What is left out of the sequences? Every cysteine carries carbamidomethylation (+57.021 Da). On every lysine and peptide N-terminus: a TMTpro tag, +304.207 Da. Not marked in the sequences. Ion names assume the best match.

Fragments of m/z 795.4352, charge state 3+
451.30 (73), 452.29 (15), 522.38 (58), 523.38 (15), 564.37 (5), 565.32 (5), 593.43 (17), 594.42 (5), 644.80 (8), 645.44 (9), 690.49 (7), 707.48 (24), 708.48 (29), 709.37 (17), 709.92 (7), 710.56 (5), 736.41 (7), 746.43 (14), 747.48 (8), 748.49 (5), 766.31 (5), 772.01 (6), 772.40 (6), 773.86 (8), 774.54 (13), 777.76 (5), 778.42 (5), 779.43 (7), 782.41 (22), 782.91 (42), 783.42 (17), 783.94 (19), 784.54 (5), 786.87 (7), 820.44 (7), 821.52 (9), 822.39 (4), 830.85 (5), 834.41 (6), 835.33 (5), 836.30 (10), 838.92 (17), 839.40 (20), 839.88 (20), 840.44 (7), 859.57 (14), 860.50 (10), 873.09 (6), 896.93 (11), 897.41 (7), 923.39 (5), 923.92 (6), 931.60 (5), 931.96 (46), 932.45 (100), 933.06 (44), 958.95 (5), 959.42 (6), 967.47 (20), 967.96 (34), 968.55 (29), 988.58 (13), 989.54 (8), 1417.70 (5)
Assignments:
- y1, 451.30
- y1 iso1, 452.29
- b4, 707.48
- y3, 708.48
- y11^2, 782.91
- b13^2, 838.92
- y12^2, 839.88
- y14^2, 931.96
- b15^2, 967.96
- y6-17, 988.58
- y6-17 iso1, 989.54
- y10, 1417.70
Top candidate: AM(+15.99)LALFSNPNPAEAWK 80%; or AM(+15.99)LALFSNPNPAEWAK 10%
The peaks leave doubt about the order of one residue pair.
Precursor neutral mass: 2383.284 Da

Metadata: The sample analysed here came from Homo sapiens. The sample: strain: Ramos; material: cells; extract: streptavidin enrichment of probe-labelled proteins (protein-directed ABPP); method: TMT multiplex, MS3, Orbitrap; multiplexed conditions: DMSO or competitors FWG-1A, FWG-1B, FWG-2A, FWG-2B (50 µM, 3 h) followed by alkyne probes FWG-3A, FWG-3B, FWG-4A, FWG-4B (10 µM, 1 h); fraction: 06. Digest: trypsin. The peptide ions were fragmented by CID. Expect fragment mass errors of up to 0.5 m/z.